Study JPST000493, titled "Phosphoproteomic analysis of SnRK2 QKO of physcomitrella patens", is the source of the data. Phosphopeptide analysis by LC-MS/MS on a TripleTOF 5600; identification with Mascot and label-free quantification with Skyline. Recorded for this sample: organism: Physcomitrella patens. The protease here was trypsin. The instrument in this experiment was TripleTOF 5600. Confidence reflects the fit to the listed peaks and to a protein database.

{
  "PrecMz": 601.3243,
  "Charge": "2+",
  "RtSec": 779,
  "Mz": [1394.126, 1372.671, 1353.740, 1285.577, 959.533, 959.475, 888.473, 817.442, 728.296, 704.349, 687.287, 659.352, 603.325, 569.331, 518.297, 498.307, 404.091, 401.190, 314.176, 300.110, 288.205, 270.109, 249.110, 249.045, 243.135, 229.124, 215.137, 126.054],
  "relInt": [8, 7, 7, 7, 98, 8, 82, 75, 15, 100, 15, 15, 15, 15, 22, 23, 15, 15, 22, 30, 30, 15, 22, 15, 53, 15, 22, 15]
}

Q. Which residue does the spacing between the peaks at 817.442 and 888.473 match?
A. Observed 71.031, residue mass 71.037, matched to alanine (A).

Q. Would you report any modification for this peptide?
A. No modification to report.

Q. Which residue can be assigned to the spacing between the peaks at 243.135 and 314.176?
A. It works out to 71.041, which fits alanine (A) (residue mass 71.037).

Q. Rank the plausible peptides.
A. LEAALADTEIR
Assignment confidence: 99%
Runners-up: none in contention

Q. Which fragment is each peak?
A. 704.35 y6; 959.53 y9; 888.47 y8; 817.44 y7; 243.14 b2; 288.21 y2; 215.14 a2; 314.18 b3; 518.30 y4; 569.33 b6

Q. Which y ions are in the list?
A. y2, y4, y6, y7, y8 and y9.

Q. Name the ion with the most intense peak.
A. m/z 704.349 = y6; the last 6 residues (ADTEIR), charge 1+.